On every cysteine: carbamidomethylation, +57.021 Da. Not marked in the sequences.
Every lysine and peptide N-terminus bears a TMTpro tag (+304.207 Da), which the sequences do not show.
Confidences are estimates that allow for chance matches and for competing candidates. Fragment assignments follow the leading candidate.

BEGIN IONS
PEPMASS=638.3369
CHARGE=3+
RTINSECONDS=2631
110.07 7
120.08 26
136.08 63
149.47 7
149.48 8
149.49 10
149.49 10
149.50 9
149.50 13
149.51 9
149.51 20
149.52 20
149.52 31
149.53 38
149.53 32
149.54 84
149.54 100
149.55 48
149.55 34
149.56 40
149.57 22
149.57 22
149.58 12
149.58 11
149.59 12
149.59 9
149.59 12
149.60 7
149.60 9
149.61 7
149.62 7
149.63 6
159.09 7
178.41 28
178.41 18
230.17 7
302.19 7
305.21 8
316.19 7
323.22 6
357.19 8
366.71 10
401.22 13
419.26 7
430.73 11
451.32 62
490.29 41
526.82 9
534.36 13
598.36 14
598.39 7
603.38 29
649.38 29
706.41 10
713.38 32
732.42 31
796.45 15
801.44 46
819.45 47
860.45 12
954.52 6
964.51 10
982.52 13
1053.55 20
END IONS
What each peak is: 451.32 y1 +K | 598.36 y2 +M[Oxidation] | 713.38 y3 +N[Deamidated] | 357.19 y3++ | 860.45 y4 +F | 430.73 y4++ | 419.26 b1 +N | 490.29 b2 +A | 603.38 b3 +L | 732.42 b4 +E | 819.45 b5 +S | 982.52 b6 +Y | 1053.55 b7 +A | 534.36 y2-CH4SO | 649.38 y3-CH4SO | 796.45 y4-CH4SO | 801.44 b5-H2O | 964.51 b6-H2O | 954.52 a6 | 120.08 F immonium | 136.08 Y immonium | 305.21 whole tag
Best hit: NALESYAFN[Deamidated]M[Oxidation]K
Confidence: high, 99%
Molecular formula: C73[13C]14H135N15[15N]4O26S; Calculated monoisotopic mass: 1911.9897 Da; Share of listed intensity explained: 41%; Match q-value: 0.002; Measured neutral mass: 1911.989 Da; Order not shown by the fragments: none

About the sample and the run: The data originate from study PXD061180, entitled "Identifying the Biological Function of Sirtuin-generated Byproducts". Sample from Homo sapiens. The proteins were cleaved with trypsin. Instrument used: Orbitrap Fusion Lumos. Fragmentation used: HCD.